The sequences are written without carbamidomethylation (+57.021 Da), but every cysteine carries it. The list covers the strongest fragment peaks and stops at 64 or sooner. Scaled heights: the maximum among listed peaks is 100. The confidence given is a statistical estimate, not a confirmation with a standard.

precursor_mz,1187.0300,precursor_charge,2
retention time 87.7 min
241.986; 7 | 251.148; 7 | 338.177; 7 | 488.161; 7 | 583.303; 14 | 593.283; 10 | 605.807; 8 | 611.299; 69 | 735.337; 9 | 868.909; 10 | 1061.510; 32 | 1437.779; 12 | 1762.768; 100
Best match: MAASHLPESEQMPSLNSMEQR, tentative, 60%
Assigned peaks:
1061.51  y9
1762.77  y15
611.30  b6
593.28  b6-H2O
583.30  a6
251.15  internal HL

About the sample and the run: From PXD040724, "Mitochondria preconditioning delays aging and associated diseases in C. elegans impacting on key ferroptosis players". The sample originates from Caenorhabditis elegans. Proteolysis was carried out with trypsin. Spectra were acquired on Q Exactive.